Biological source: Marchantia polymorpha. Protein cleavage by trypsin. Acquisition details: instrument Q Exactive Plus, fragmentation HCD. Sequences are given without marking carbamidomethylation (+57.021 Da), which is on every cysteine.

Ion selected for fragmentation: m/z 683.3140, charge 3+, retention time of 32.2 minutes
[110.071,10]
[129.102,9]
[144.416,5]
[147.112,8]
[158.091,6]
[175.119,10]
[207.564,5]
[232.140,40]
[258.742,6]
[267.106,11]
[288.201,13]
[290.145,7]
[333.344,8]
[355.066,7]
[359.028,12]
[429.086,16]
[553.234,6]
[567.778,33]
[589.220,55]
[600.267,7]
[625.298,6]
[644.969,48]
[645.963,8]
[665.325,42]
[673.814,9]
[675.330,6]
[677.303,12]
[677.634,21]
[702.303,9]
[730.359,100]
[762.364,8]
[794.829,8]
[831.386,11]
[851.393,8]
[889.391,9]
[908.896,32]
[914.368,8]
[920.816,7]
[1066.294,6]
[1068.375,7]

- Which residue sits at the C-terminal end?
  R (arginine).

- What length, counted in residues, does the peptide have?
  19 residues in total.

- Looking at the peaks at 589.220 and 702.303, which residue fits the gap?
  Delta = 113.083; match: leucine or isoleucine (L/I) (residue mass 113.084).

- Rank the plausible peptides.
  * DRDSDLPDRESSGSAVEGR (99%)

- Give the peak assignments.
  158.091 -> y1-NH3, 175.119 -> y1, 232.140 -> y2, 567.778 -> y11(2+), 589.220 -> b5, 600.267 -> b10(2+), 625.298 -> y12(2+), 644.969 -> y18(3+), 673.814 -> y13(2+), 677.303 -> parent-H2O(3+), 677.634 -> parent-NH3(3+), 702.303 -> b6, 730.359 -> y14(2+), 762.364 -> y8, 831.386 -> y16(2+), 908.896 -> b17(2+)